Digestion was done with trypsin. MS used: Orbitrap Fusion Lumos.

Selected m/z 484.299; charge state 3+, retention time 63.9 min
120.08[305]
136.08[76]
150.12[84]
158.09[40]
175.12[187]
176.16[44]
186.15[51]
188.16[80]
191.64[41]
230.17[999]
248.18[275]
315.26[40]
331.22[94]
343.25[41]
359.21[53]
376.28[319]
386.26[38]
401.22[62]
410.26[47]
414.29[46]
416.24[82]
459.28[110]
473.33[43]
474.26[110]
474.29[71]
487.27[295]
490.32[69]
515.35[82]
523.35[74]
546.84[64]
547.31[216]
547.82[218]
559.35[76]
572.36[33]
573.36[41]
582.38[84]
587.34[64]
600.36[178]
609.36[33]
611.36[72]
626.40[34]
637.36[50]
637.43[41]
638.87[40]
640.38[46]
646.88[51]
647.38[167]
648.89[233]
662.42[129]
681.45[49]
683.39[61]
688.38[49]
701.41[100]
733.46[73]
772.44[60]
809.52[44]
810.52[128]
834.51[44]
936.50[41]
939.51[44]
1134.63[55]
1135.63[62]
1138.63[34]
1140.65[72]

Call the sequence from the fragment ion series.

The precursor is at m/z 484.299, its charge is 3+, and its neutral mass is 1449.875 Da.

b ladder as read from the N-terminus, with a proton (1.007) as the base:
b1 359.21: +358.20 = E with the terminal +229.16
b2 416.24: +57.03 = G
b3 487.27: +71.03 = A
b4 600.36: +113.09 = L/I
b5 701.41: +101.05 = T
b6 772.44: +71.03 = A
The whole peptide (MH+ - H2O) lies 660.43 above the last b ion, matching an unassigned stretch

What the steps support is (+229.16)-EGALTA(660.43 Da); they leave the rest open. Any L could be I.

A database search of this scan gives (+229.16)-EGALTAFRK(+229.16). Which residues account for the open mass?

- FRK(+229.16): calculated 660.427, observed 660.43
The peptide's calculated mass is 1449.871 Da.

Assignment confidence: 0.99
What each peak is: 120.08 [imm. F], 230.17 [whole tag], 331.22 [a1], 359.21 [b1], 376.28 [y1], 416.24 [b2], 459.28 [a3], 487.27 [b3], 515.35 [y2-17], 546.84 [y8^2], 572.36 [a4], 600.36 [b4], 662.42 [y3-17], 683.39 [b5-18], 701.41 [b5], 733.46 [y4-17], 772.44 [b6], 834.51 [y5-17]